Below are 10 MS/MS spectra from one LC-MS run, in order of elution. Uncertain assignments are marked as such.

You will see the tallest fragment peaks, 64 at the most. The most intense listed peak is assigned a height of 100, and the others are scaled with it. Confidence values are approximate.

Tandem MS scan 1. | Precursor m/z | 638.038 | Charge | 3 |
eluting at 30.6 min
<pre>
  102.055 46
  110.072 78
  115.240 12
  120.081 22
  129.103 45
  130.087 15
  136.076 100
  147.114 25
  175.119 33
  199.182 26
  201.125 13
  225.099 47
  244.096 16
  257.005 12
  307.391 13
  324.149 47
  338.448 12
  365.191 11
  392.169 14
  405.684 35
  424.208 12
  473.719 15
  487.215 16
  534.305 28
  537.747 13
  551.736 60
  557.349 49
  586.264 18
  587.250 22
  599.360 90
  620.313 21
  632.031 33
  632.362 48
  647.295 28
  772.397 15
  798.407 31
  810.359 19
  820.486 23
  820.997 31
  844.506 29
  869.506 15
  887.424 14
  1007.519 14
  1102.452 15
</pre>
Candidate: DRGVLQEIRPAKPLYR picked at isotope +1
Confidence in the match: tentative
Measured neutral mass: 1911.092 Da (M+1 peak)
Annotation: 102.055 -> imm. E, 136.076 -> imm. Y, 175.119 -> y1, 534.305 -> b9^2+, 557.349 -> y9^2+, 599.360 -> y15^3+, 632.031 -> p-17^3+, 632.362 -> p-17^3+ isotope, 798.407 -> b7, 820.486 -> y14^2+, 844.506 -> y7

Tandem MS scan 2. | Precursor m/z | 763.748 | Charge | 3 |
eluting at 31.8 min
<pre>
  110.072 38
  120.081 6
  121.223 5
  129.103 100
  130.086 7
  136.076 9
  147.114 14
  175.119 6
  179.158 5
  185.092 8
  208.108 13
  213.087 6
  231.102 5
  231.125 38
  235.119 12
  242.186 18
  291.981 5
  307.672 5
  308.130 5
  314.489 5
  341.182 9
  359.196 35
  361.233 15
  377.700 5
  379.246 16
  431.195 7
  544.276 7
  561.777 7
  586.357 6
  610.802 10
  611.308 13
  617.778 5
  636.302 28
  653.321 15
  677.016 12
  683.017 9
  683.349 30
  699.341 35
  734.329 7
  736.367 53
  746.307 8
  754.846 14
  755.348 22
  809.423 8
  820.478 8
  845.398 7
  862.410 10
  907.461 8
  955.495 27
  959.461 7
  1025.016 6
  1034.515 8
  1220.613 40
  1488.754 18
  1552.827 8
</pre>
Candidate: IKHPSYTLKPGDMFSVKPDK picked at isotope +1
Confidence in the match: good
PTMs: none
Molecular formula: C105H166N26O29S
Explained intensity: 49%
Source protein: Small ribosomal subunit protein uS4m (NAM9, P27929)
Measured neutral mass: 2288.222 Da (M+1 peak)
Annotation: 110.072 -> imm. H, 120.081 -> imm. F, 129.103 -> y1-18, 130.086 -> y1-17, 136.076 -> imm. Y, 147.114 -> y1, 242.186 -> b2, 341.182 -> y3-18, 359.196 -> y3, 361.233 -> b3-18, 379.246 -> b3, 586.357 -> y5, 610.802 -> y11^2+, 611.308 -> y11^2+ isotope, 683.017 -> y18^3+, 683.349 -> y18^3+ isotope, 809.423 -> b7-18, 955.495 -> y17^2+, 1220.613 -> y11

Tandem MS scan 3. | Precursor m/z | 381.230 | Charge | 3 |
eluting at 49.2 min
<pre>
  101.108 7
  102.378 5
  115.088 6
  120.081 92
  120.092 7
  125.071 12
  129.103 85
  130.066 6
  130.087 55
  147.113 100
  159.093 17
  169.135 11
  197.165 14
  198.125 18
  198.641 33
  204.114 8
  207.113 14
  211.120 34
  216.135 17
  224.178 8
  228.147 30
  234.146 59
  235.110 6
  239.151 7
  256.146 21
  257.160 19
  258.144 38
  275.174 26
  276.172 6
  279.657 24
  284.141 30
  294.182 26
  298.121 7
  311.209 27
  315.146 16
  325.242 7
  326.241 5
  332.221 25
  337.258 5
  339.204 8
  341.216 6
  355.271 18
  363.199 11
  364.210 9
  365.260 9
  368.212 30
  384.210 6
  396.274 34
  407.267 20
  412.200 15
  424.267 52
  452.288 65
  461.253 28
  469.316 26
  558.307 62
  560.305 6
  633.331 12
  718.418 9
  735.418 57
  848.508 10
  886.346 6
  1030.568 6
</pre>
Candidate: ARPVIT(-18.01)DLFK
Confidence in the match: tentative
Not ruled out: ARPVITD(-18.01)LFK [speculative]
The doubt is over which residue is modified.
Source protein: Rotenone-insensitive NADH-ubiquinone oxidoreductase, mitochondrial (NDI1, P32340)
Measured neutral mass: 1140.668 Da
Annotation (top candidate): 101.108 -> imm. K, 120.081 -> imm. F, 129.103 -> y1-18, 130.087 -> y1-17, 147.113 -> y1, 211.120 -> b2-17, 228.147 -> b2, 276.172 -> y2-18, 294.182 -> y2, 368.212 -> b7^2+, 396.274 -> a4, 407.267 -> y3, 424.267 -> b4, 718.418 -> y6, 735.418 -> b7, 848.508 -> b8

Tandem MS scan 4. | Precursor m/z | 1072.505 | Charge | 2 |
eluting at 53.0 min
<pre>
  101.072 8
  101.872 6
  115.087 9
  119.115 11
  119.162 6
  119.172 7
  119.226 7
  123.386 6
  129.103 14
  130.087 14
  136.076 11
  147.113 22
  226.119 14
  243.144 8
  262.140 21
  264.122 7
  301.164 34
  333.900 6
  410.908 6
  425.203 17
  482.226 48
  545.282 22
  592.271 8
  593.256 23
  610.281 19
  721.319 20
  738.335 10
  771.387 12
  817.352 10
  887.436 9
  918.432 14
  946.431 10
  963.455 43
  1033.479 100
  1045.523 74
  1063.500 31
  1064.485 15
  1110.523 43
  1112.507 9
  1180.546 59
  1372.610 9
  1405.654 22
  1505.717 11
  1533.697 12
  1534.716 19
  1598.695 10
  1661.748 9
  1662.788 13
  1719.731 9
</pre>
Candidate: SGRPFPEFDFPQQQGYDK picked at isotope +1
Confidence in the match: firm
PTMs: none
Molecular formula: C98H135N25O30
Explained intensity: 74%
Source protein: Protein MSS51, mitochondrial (MSS51, P32335)
Measured neutral mass: 2142.995 Da (M+1 peak)
Annotation: 101.072 -> imm. Q, 129.103 -> y1-18, 130.087 -> y1-17, 136.076 -> imm. Y, 147.113 -> y1, 226.119 -> internal-PQ, 262.140 -> y2, 301.164 -> b3, 425.203 -> y3, 482.226 -> y4, 545.282 -> b5, 592.271 -> y5-18, 593.256 -> y5-17, 610.281 -> y5, 721.319 -> y6-17, 738.335 -> y6, 771.387 -> b7, 918.432 -> b8, 946.431 -> y8-17, 963.455 -> y8, 1033.479 -> b9, 1063.500 -> p-17^2+, 1110.523 -> y9, 1180.546 -> b10, 1372.610 -> y11, 1405.654 -> b12, 1505.717 -> a13, 1533.697 -> b13, 1598.695 -> y13, 1661.748 -> b14

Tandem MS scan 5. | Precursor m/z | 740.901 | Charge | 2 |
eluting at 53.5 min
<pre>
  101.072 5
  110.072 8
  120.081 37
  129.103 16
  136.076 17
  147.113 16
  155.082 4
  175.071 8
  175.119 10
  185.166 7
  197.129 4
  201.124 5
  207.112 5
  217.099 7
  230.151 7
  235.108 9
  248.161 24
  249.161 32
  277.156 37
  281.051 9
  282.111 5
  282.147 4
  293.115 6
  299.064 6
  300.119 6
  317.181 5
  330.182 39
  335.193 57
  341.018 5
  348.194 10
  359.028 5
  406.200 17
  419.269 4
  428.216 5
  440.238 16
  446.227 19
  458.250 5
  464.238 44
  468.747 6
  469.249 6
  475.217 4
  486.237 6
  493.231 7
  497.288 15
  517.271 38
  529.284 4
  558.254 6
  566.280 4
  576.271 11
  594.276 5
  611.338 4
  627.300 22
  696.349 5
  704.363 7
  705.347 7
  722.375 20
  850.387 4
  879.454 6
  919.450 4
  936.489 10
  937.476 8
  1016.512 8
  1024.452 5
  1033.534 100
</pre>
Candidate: FSLVPGPGNHWIR picked at isotope +1
Confidence in the match: firm
PTMs: none
Molecular formula: C70H102N20O16
Explained intensity: 39%
Source protein: Mitochondrial chaperone BCS1 (BCS1, P32839)
Measured neutral mass: 1479.787 Da (M+1 peak)
Annotation: 110.072 -> imm. H, 120.081 -> imm. F, 175.119 -> y1, 207.112 -> a2, 217.099 -> b2-18, 235.108 -> b2, 330.182 -> b3-18, 348.194 -> b3, 440.238 -> y7^2+, 468.747 -> y8^2+, 469.249 -> y8^2+ isotope, 517.271 -> y9^2+, 611.338 -> y4, 705.347 -> internal-PGNHWI, 879.454 -> y7, 919.450 -> y8-17, 936.489 -> y8, 1016.512 -> y9-17, 1033.534 -> y9

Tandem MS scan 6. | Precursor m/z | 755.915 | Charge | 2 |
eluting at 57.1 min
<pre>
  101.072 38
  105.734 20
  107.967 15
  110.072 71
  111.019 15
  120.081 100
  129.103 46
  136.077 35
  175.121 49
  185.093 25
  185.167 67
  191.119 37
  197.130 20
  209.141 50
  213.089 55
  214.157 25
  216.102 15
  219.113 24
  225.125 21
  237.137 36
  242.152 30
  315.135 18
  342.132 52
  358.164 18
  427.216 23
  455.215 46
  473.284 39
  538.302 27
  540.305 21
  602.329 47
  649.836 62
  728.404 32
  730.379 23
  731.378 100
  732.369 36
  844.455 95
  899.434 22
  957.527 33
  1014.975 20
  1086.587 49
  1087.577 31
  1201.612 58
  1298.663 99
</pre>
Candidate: VIPDELLEEGQLR
Confidence in the match: firm
PTMs: none
Molecular formula: C66H111N17O23
Explained intensity: 55%
Source protein: Cytochrome c oxidase subunit 2 (COX2, P00410)
Measured neutral mass: 1509.815 Da
Annotation: 101.072 -> imm. Q, 175.121 -> y1, 185.093 -> internal-PD-28, 185.167 -> a2, 213.089 -> internal-PD, 214.157 -> internal-QL-28, 242.152 -> internal-QL, 342.132 -> internal-PDE, 358.164 -> internal-DEL, 455.215 -> internal-IPDE, 473.284 -> y4, 602.329 -> y5, 649.836 -> y11^2+, 731.378 -> y6, 844.455 -> y7, 1086.587 -> y9, 1201.612 -> y10, 1298.663 -> y11

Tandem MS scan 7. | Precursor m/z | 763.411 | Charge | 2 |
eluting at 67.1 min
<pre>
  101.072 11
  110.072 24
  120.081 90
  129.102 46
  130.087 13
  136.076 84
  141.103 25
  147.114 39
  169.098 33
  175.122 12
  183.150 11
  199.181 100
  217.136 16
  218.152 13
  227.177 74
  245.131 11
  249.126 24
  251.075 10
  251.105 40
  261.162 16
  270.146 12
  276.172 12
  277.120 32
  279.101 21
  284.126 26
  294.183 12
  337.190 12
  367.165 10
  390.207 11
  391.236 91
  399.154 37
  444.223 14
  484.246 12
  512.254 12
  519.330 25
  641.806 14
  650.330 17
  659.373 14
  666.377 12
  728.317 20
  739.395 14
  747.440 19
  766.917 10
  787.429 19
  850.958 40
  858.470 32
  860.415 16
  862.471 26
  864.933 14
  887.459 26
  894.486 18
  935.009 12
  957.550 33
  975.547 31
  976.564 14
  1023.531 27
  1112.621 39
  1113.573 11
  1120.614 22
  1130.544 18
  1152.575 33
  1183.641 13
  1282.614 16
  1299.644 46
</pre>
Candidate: LLFEENNFKPFK
Confidence in the match: firm
PTMs: none
Molecular formula: C74H108N16O19
Explained intensity: 42%
Source protein: Rotenone-insensitive NADH-ubiquinone oxidoreductase, mitochondrial (NDI1, P32340)
Measured neutral mass: 1524.807 Da
Annotation: 120.081 -> imm. F, 129.102 -> y1-18, 130.087 -> y1-17, 147.114 -> y1, 199.181 -> a2, 227.177 -> b2, 276.172 -> y2-18, 294.183 -> y2, 390.207 -> internal-LFE, 391.236 -> y3, 519.330 -> y4, 641.806 -> y10-17^2+, 650.330 -> y10^2+, 860.415 -> b7, 894.486 -> y7, 1023.531 -> y8, 1152.575 -> y9, 1282.614 -> y10-17, 1299.644 -> y10

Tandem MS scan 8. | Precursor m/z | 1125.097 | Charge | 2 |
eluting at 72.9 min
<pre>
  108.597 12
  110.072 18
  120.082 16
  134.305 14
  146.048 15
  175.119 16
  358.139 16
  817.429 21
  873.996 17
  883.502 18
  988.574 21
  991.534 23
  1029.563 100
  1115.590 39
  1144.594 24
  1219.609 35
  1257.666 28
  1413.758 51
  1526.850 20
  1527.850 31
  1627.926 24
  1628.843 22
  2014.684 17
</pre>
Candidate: N(+0.98)GTPLHTLGVIDPVQMSQLAR picked at isotope +1
Confidence in the match: good
PTMs: deamidation on N1
Molecular formula: C97H162N28O31S
Explained intensity: 72%
Source protein: Mitochondrial 2-methylisocitrate lyase ICL2 (ICL2, Q12031)
Measured neutral mass: 2248.179 Da (M+1 peak)
Annotation: 110.072 -> imm. H, 175.119 -> y1, 817.429 -> b8-18, 991.534 -> b10, 1029.563 -> y9, 1115.590 -> p-18^2+, 1144.594 -> y10, 1219.609 -> b12, 1257.666 -> y11, 1413.758 -> y13, 1526.850 -> y14, 1527.850 -> y14 isotope, 1627.926 -> y15

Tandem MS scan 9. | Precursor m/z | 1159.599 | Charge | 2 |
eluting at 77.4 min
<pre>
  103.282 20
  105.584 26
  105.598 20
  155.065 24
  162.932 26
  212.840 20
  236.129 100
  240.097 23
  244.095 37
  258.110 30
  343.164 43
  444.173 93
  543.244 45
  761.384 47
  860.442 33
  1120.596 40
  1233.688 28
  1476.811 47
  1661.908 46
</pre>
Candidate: AENEVLGQGWLFLVENNEKK picked at isotope +1
Confidence in the match: good
PTMs: none
Molecular formula: C104H161N27O33
Explained intensity: 55%
Source protein: Small ribosomal subunit protein mS42 (RSM26, P47141)
Measured neutral mass: 2317.183 Da (M+1 peak)
Annotation: 244.095 -> internal-EN, 343.164 -> internal-NEV, 444.173 -> b4, 543.244 -> b5, 761.384 -> y6, 860.442 -> y7, 1120.596 -> y9, 1233.688 -> y10, 1476.811 -> y12

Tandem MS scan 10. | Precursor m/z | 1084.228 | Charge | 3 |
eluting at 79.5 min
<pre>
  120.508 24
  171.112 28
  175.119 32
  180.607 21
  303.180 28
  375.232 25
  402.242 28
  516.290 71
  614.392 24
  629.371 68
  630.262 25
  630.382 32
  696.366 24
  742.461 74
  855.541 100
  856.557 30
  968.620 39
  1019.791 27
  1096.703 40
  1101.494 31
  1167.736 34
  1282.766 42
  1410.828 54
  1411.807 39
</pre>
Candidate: GIVFM(+15.99)N(+0.98)GHVEPDTNVNVQDAQLLLLNVQR
Confidence in the match: good
PTMs: oxidation on M5 and deamidation on N6
Molecular formula: C141H228N40O46S
Explained intensity: 71%
Source protein: Protein ATP11, mitochondrial (ATP11, P32453)
Measured neutral mass: 3249.662 Da
Annotation: 171.112 -> b2, 175.119 -> y1, 303.180 -> y2, 402.242 -> y3, 516.290 -> y4, 629.371 -> y5, 742.461 -> y6, 855.541 -> y7, 968.620 -> y8, 1096.703 -> y9, 1101.494 -> b10, 1167.736 -> y10, 1282.766 -> y11, 1410.828 -> y12

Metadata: This one is from Saccharomyces cerevisiae. The sample: material: mitochondria; genotype: wild type; method: Orbitrap Exploris 480, DDA positive mode. The enzyme used for digestion was trypsin. Fragmentation used: HCD.